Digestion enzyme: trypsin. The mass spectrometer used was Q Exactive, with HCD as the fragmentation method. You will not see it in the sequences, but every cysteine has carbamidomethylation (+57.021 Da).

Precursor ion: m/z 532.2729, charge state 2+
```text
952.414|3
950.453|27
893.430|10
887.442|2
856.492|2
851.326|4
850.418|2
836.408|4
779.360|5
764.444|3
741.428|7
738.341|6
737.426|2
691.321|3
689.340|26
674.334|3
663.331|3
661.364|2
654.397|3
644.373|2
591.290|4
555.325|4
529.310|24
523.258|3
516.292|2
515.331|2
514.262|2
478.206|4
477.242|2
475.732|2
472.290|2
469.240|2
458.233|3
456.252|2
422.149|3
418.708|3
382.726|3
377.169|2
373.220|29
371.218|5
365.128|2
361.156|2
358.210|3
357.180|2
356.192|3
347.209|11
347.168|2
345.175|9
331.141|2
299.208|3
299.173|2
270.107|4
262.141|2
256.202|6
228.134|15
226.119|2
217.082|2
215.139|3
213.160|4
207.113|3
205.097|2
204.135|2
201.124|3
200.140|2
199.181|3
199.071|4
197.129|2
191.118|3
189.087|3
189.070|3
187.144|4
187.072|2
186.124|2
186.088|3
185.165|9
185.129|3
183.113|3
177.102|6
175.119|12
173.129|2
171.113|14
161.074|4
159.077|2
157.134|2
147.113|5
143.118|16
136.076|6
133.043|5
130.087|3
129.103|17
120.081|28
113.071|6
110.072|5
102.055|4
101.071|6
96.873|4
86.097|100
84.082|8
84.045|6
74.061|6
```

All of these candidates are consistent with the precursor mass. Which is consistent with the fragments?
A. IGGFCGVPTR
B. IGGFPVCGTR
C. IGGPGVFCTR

Answer: A (IGGFCGVPTR). Matches among the b and y ions: 14 for A, 10 for B and 8 for C.

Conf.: very high, 99%
Fragment matches: imm(T) at 74.061, imm(L/I) at 86.097, imm(F) at 120.081, imm(C(cam)) at 133.043, a2 at 143.118, b2 at 171.113, y1 at 175.119, internal GF-CO at 177.102, internal VP at 197.129, a3 at 200.140, internal GF at 205.097, b3 at 228.134, y6 2+ at 345.175, y3-NH3 at 356.192, internal GFC at 365.128, y3 at 373.220, y7 2+ at 418.708, internal GGFC at 422.149, y4 at 472.290, y9 2+ at 475.732, y5 at 529.310, a7 at 663.331, y6 at 689.340, b7 at 691.321, y7 at 836.408, y8 at 893.430, y9 at 950.453